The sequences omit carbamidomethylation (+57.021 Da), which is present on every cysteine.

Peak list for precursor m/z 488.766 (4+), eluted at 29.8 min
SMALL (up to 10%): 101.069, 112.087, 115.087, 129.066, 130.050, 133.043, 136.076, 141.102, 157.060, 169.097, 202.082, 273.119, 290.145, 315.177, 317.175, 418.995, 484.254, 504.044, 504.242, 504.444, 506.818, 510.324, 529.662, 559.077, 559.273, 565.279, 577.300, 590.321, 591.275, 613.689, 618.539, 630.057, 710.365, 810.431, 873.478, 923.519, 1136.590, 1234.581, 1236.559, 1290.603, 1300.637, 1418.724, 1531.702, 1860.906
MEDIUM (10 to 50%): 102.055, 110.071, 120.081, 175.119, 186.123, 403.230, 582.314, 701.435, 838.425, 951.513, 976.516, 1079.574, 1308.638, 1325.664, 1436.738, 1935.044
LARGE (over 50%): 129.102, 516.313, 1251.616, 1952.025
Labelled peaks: 175.119 = y1+, 290.145 = y2+, 403.230 = y3+, 516.313 = y4+, 701.435 = y6+, 873.478 = y8+, 582.314 = b5+, 710.365 = b6+, 838.425 = b7+, 951.513 = b8+, 1079.574 = b9+, 1136.590 = b10+, 1251.616 = b11+, 1308.638 = b12+, 1436.738 = b13+, 273.119 = y2-NH3+, 565.279 = b5-NH3+, 1234.581 = b11-NH3+, 1418.724 = b13-H2O+, 810.431 = a7+, 923.519 = a8+, 186.123 = internal GK, 112.087 = imm(R-NH3)
Putative peptide: GRRPDQQLQGDGKLIDR
Confidence in the match: 99%
Explained intensity: 51% | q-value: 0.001 | Source protein: SERPINE1 mRNA-binding protein 1 (Serbp1, Q9CY58) | Location: 110-126 | Organism: Mus musculus | Observed mass: 1951.035 Da | Stretches of unproven order: G1-D5

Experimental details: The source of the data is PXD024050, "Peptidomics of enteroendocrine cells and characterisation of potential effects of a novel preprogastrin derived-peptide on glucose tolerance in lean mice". Sampled organism(s): Mus musculus. These are peptides measured without any protease digest. MS/MS acquired on Q Exactive.